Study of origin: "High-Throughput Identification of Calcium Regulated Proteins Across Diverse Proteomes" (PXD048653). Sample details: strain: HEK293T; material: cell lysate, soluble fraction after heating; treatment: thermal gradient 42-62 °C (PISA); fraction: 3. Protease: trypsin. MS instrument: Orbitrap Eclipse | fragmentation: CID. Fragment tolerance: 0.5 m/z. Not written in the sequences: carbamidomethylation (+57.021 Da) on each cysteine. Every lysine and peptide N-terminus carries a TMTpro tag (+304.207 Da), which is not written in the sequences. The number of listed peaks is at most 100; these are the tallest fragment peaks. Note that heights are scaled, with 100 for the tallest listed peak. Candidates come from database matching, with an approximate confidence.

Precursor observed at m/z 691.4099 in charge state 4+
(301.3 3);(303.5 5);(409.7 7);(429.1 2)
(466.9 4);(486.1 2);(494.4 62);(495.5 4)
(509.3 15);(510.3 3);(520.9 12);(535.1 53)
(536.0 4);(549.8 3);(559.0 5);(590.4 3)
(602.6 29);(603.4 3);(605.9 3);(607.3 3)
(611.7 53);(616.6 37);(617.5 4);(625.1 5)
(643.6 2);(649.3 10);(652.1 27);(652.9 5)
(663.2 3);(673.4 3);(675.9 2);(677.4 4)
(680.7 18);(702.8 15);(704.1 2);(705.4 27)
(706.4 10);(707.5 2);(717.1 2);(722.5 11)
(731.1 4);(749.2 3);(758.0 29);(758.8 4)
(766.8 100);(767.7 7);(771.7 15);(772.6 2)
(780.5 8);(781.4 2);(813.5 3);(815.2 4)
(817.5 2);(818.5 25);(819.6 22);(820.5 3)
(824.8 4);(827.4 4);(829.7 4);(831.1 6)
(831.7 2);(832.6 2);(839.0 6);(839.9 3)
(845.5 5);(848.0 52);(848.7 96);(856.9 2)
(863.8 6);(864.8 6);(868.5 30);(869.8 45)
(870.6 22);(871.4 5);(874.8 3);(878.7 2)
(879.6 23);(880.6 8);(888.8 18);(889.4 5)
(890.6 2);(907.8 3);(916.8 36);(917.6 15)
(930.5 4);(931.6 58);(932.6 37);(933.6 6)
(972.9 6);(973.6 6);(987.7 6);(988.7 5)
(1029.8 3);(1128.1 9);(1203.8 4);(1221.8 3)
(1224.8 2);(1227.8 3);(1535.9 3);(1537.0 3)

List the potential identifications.
GFPVLLHYQTVSEPAVIKR - 0.99

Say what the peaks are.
{"607.3": "y2 +KR", "819.6": "y4 +VI", "987.7": "y6 +PA", "494.4": "y6^2", "1203.8": "y8 +SE", "602.6": "y8^2", "652.1": "y9^2 +V", "702.8": "y10^2 +T", "766.8": "y11^2 +Q", "848.0": "y12^2 +Y", "916.8": "y13^2 +H", "611.7": "y13^3", "649.3": "y14^3 +L", "1128.1": "y17^2 +PVL", "509.3": "b2 +GF", "705.4": "b4 +PV", "818.5": "b5 +L", "931.6": "b6 +L", "535.1": "b7^2 +H", "616.6": "b8^2 +Y", "680.7": "b9^2 +Q", "731.1": "b10^2 +T", "780.5": "b11^2 +V", "888.8": "b13^2 +SE", "590.4": "y2-17", "771.7": "b11-18^2", "879.6": "b13-18^2", "510.3": "b2+i", "706.4": "b4+i", "820.5": "y4+i", "932.6": "b6+i"}

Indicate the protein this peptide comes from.
HBS1-like protein (HBS1L, Q9Y450), residues 597 to 615.

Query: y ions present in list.
y2, y4, y6, y8, y9, y10, y11, y12, y13, y14 and y17.

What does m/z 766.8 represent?
m/z 766.8 represents y11^2, namely the last 11 residues (QTVSEPAVIKR), charge 2+.